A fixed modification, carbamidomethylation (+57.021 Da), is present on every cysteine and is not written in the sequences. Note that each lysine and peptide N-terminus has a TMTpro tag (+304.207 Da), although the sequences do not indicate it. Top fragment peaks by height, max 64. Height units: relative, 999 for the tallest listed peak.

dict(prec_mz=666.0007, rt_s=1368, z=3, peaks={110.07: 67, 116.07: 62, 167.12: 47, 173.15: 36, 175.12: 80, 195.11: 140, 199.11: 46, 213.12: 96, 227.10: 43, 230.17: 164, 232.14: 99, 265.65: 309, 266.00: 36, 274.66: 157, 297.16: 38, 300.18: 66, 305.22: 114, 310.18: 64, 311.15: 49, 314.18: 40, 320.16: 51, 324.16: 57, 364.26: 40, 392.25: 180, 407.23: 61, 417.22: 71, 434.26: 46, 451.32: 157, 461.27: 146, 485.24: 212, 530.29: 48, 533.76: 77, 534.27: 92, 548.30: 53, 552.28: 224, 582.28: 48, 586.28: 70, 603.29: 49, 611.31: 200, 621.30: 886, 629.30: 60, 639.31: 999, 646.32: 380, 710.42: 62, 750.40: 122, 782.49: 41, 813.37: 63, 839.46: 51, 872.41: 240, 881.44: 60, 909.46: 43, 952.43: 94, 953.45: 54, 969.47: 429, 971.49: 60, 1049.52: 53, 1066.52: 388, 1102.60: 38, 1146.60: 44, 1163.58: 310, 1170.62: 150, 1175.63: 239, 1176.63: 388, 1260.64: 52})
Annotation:
y1 +R	175.12
y2 +G	232.14
y6	646.32
y8 +PE	872.41
y9 +P	969.47
y9++	485.24
y10 +P	1066.52
y10++	533.76
y11 +P	1163.58
y12 +P	1260.64
b1 +S	392.25
b2 +C	552.28
b3 +S	639.31
y6-NH3	629.30
y9-NH3	952.43
b2-H2O	534.27
b3-H2O	621.30
a1	364.26
a3	611.31
internal PP-CO	167.12
internal PP	195.11
internal PT	199.11
internal PE	227.10
internal PPE	324.16
tag ion	305.22
Likeliest peptide: SCSPPPPPPEPTSEGR (confidence 0.99)
Theoretical neutral mass: 1994.9692 Da | Explained intensity: 61% | Bonds covered: 11 of 15 | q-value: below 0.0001 | From protein: Breast carcinoma-amplified sequence 1 homolog (Bcas1, Q80YN3) | Residues: 388-403 | Species: Mus musculus | Precursor neutral mass: 1994.980 Da | Order not fixed by the main ion series: P9-E10, P11-E14

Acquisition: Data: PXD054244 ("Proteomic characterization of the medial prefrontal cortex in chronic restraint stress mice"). Organism(s): Mus musculus. Conditions of this sample: material: medial prefrontal cortex. The peptides come from proteins digested with trypsin. Mass spectrometer: Orbitrap Fusion Lumos.